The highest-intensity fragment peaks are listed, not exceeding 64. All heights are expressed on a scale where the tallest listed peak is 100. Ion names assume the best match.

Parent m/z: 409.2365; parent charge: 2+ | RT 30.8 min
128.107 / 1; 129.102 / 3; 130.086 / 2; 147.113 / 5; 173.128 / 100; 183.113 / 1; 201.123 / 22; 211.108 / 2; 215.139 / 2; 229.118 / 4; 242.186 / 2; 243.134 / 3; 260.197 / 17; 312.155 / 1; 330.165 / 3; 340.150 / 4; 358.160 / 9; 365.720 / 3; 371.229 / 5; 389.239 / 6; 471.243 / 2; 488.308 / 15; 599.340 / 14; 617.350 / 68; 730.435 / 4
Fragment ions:
ion	m/z
y1 +K	147.113
y2 +L	260.197
y3 +E	389.239
y4 +V	488.308
y5 +E	617.350
y6 +L	730.435
y6²⁺	365.720
b2 +SL	201.123
b3 +E	330.165
y1-H2O	129.102
y1-NH3	130.086
y2-H2O	242.186
y3-H2O	371.229
y5-H2O	599.340
b2-H2O	183.113
b3-H2O	312.155
a2	173.128
int(EV-H2O)	211.108
int(LE-CO)	215.139
int(EV)	229.118
int(LE)	243.134
int(EVE-H2O)	340.150
int(EVE)	358.160
int(LEVE)	471.243
Candidate: SLEVELK (prob. 0.99)
Modifications: none; Mass error: -1.0 ppm; Intensity explained: 100%; Order not fixed by the main ion series: none

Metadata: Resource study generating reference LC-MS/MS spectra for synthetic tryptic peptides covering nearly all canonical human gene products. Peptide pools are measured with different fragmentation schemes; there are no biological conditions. Fragmented using HCD. These are synthetic peptides, not a digest.